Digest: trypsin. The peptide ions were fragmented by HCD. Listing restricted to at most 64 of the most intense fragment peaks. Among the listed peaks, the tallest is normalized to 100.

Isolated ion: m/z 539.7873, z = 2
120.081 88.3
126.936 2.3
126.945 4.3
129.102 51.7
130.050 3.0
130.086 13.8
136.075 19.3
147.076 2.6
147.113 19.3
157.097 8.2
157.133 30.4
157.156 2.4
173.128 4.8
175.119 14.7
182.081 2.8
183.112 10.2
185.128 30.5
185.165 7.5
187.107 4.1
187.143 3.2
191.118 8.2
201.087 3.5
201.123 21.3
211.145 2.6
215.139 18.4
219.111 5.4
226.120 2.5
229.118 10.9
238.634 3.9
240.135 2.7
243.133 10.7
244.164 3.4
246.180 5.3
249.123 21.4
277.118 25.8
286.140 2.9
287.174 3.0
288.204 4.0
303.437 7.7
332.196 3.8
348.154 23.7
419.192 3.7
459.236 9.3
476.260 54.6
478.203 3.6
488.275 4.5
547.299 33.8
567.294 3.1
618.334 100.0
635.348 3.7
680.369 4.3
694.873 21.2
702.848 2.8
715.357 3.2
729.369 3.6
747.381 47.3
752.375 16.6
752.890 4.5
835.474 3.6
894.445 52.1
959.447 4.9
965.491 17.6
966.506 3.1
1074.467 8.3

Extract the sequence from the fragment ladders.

Since the precursor at m/z 539.7873 has charge 2+, its neutral mass is 1077.560 Da.

Stepping through the y ions from the C-terminus, beginning from water plus a proton (19.018):
y1 175.119: +156.101 = R
y(n) 476.260: +301.141 = unidentified residues
y(n) 547.299: +71.039 = A
y(n) 618.334: +71.035 = A
y(n) 747.381: +129.047 = E
y(n) 894.445: +147.064 = F
y(n) 965.491: +71.046 = A
Step from the last y ion to MH+: 113.08 = L/I

b series (read from the N-terminus; start 1.007, a proton):
b2 185.128: +184.121 = a gap that fits A + L/I (order open)
b3 332.196: +147.068 = F

Together the steps give LAFEAA<301.141>R, with each open stretch written as its mass. Any L could be I.

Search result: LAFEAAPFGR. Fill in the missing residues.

301.141 Da is PFG, whose residues add up to 301.143.
The whole peptide comes to 1077.561 Da, against 1077.560 measured.

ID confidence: confident
What each peak is: 120.081 [imm F]; 157.133 [a2]; 175.119 [y1]; 185.128 [b2]; 191.118 [internal AF-CO]; 201.087 [internal EA]; 219.111 [internal AF]; 240.135 [internal AAP]; 249.123 [internal FE-CO]; 277.118 [internal FE]; 332.196 [b3]; 348.154 [internal AFE]; 419.192 [internal AFEA]; 459.236 [y4-NH3]; 476.260 [y4]; 547.299 [y5]; 618.334 [y6]; 729.369 [y7-H2O]; 747.381 [y7]; 894.445 [y8]; 965.491 [y9]